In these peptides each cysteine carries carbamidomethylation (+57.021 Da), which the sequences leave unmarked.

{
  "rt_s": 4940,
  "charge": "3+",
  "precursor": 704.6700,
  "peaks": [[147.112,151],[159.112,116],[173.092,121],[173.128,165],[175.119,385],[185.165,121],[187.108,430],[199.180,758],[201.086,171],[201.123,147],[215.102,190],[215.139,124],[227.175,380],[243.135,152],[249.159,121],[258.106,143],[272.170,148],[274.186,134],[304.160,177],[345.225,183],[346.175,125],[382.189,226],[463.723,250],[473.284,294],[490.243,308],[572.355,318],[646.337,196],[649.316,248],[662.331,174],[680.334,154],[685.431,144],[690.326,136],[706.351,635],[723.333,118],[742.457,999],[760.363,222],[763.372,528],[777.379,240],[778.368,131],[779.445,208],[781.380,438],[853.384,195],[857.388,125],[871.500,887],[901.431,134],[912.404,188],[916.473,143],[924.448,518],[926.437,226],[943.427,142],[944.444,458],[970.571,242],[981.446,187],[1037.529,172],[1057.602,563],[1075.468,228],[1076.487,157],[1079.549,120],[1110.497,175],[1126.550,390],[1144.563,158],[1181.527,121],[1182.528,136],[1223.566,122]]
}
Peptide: EKYQEAYYIFQEMIEK (confidence 0.90)
Modified residues: none
Intensity explained: 13%
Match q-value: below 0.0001
Protein: Coatomer subunit epsilon (100113719, A0A7M7LJG4)
Measured neutral mass: 2110.988 Da
Residues whose order the peaks leave open: E1-Y7, E12-E15
Assigned peaks: 147.11 [y1]; 649.32 [y5]; 777.38 [y6]; 924.45 [y7]; 1037.53 [y8]; 912.40 [b7]; 1075.47 [b8]; 723.33 [b11-H2O++]; 853.38 [b13-H2O++]
Probably mixed in: HVGADSLTYLSVEGLVQAVR (3+), giving 175.12 [y1]; 274.19 [y2]; 345.23 [y3]; 473.28 [y4]; 680.33 [b7]; 685.43 [y6]; 742.46 [y7]; 781.38 [b8]; 871.50 [y8]; 944.44 [b9]; 1057.60 [y10]; 1144.56 [b11]

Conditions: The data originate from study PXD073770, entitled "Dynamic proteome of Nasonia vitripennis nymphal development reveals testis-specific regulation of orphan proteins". Sampled organism(s): Nasonia vitripennis. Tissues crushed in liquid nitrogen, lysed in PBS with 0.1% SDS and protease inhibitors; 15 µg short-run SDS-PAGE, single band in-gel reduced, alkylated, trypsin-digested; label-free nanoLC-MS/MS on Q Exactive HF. enzyme=trypsin. Mass spectrometer used: Q Exactive HF.